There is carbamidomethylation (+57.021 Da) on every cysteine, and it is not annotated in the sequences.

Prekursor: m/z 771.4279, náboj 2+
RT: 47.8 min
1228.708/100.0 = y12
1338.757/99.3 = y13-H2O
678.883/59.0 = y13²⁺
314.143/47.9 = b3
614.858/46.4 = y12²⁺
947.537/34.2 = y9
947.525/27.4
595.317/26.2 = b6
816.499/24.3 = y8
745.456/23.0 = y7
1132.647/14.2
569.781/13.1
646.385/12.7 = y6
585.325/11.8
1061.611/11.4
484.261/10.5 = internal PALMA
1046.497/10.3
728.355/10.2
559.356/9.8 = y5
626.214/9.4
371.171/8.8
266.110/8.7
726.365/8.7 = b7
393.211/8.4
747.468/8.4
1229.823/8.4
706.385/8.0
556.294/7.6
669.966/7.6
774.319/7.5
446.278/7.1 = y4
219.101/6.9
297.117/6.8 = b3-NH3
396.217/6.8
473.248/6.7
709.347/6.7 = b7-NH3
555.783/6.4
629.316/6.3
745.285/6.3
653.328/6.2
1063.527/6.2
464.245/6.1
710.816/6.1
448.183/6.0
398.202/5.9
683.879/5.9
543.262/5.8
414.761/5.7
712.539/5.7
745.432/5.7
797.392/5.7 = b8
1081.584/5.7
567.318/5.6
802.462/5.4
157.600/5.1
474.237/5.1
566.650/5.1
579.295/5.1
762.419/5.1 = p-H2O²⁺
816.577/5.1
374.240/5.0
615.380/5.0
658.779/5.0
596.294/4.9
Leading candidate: NAQPALMAVSLAVTR - 0.99
PTMs: none
Chemical formula: C66H116N20O20S
Calculated monoisotopic mass: 1540.8395 Da
Mass error: +1.1 ppm
Intensity explained: 61%
Bonds covered: 8 of 14
Protein: Malonyl CoA-acyl carrier protein transacylase (CCNA_01746, A0A0H3C853)
Organism: Caulobacter vibrioides
Precursor neutral mass: 1540.841 Da
Termini: one end was not made by the enzyme
Residues the ladder does not order: N1-A2, P4-L6, A12-R15

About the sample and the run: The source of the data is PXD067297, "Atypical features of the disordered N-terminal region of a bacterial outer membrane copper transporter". Sampled organism(s): Caulobacter vibrioides NA1000. Sample conditions: strain: NA1000; medium: PYE. Protease for the digest: trypsin. Spectra were acquired on timsTOF Pro.